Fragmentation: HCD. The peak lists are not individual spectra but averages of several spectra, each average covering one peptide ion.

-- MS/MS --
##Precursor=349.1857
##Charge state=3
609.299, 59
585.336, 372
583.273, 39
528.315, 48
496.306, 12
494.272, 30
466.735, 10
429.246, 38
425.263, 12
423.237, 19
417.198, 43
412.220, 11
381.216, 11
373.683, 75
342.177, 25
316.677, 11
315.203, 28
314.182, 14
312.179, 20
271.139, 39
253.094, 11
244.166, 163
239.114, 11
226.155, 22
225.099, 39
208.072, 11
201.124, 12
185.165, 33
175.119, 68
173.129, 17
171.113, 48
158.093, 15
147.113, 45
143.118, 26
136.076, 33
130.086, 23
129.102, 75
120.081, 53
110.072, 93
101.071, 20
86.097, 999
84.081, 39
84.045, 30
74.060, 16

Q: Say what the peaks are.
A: 175.119 y1 +R, 423.237 y3 +TF, 494.272 y4 +A, 609.299 y5 +D, 373.683 y6²⁺ +H, 417.198 y7²⁺ +S, 466.735 y8²⁺ +V, 158.093 y1-NH3, 185.165 a2, 225.099 int SH, 253.094 int HD, 74.060 imm T, 86.097 imm L/I, 110.072 imm H, 120.081 imm F

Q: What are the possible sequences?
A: LVSHDATFR
Confidence: confident
Runners-up: n/a

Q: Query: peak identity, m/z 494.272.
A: m/z 494.272 is identified as y4, representing the last 4 residues (ATFR), charge 1+.